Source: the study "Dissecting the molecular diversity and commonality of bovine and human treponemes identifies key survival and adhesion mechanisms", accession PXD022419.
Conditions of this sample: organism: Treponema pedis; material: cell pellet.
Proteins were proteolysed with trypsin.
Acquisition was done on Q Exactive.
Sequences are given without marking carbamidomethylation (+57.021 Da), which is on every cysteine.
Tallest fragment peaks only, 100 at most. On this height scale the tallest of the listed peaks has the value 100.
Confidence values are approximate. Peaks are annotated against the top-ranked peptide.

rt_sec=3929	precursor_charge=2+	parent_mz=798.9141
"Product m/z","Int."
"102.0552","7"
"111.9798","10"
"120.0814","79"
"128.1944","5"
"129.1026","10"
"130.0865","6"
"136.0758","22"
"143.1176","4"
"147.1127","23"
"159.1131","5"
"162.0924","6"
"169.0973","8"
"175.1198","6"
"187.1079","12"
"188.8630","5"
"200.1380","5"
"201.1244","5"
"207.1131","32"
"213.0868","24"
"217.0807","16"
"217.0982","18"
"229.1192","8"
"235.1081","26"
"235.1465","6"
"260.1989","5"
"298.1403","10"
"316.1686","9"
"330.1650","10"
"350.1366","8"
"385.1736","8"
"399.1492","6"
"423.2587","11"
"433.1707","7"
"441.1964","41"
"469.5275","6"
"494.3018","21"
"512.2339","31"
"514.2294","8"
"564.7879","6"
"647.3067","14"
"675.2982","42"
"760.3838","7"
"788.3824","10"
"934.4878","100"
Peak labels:
* 147.1127 = y1
* 260.1989 = y2
* 423.2587 = y3
* 494.3018 = y4
* 934.4878 = y8
* 235.1081 = b2
* 760.3838 = b7
* 129.1026 = y1-H2O
* 130.0865 = y1-NH3
* 217.0982 = b2-H2O
* 316.1686 = b3-H2O
* 207.1131 = a2
* 159.1131 = int SV-CO
* 169.0973 = int SV-H2O
* 187.1079 = int SV
* 201.1244 = int DL-CO
* 213.0868 = int PD
* 217.0807 = int SE
* 229.1192 = int DL
* 330.1650 = int SEI
* 350.1366 = int DAY
* 441.1964 = int PDLD
* 512.2339 = int PDLDA
* 675.2982 = int PDLDAY
* 102.0552 = imm(E)
* 120.0814 = imm(F)
* 136.0758 = imm(Y)
Best match: FSVSEIPDLDAYIK - 99%
Modifications: none
Chemical formula: C74H113N15O24
Explained intensity: 83%
Bond coverage: 7 of 13
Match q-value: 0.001
Protein: DHH super (TPE_0165, S6A2I0)
Residues: 372-385
Order not fixed by the main ion series: F1-S2, V3-I6, D8-D10